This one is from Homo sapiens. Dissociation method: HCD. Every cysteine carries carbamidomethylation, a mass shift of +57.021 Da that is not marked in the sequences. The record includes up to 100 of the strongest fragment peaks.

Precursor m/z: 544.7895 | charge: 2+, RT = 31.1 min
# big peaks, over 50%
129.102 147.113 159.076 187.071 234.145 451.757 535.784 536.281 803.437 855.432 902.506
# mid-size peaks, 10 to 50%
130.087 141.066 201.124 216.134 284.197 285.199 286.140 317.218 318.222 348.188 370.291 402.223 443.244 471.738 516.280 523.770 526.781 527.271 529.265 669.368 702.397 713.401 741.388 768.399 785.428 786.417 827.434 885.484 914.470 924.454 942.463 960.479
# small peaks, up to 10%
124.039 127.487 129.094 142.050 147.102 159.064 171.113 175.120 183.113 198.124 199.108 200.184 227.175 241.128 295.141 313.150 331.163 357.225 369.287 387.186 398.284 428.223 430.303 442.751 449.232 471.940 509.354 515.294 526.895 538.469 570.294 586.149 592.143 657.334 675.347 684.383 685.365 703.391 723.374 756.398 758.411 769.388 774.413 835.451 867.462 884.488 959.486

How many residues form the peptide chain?
10 residues long.

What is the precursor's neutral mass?
Taking the proton mass 1.00728 off the m/z and then multiplying by 2 gives 1087.564 Da.

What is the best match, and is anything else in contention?
GEVTRPTNSK
Certainty: almost certain

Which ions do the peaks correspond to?
- 129.102: y1-H2O
- 130.087: y1-NH3
- 147.113: y1
- 159.076: a2
- 171.113: internal PT-CO
- 183.113: internal VT-H2O
- 187.071: b2
- 199.108: internal PT
- 201.124: internal VT
- 216.134: y2-H2O
- 234.145: y2
- 286.140: b3
- 295.141: internal PTN-H2O
- 313.150: internal PTN
- 331.163: y3-NH3
- 348.188: y3
- 357.225: internal VTR
- 387.186: b4
- 402.223: y7 2+
- 428.223: b8 2+
- 442.751: y8-H2O 2+
- 443.244: y8-NH3 2+
- 449.232: y4
- 451.757: y8 2+
- 471.738: b9 2+
- 516.280: y9 2+
- 529.265: y5-NH3
- 535.784: precursor-H2O 2+
- 536.281: precursor-NH3 2+
- 684.383: y6-H2O
- 685.365: y6-NH3
- 723.374: b7-H2O
- 741.388: b7
- 785.428: y7-H2O
- 786.417: y7-NH3
- 803.437: y7
- 827.434: a8
- 855.432: b8
- 884.488: y8-H2O
- 885.484: y8-NH3
- 902.506: y8
- 914.470: a9
- 924.454: b9-H2O
- 942.463: b9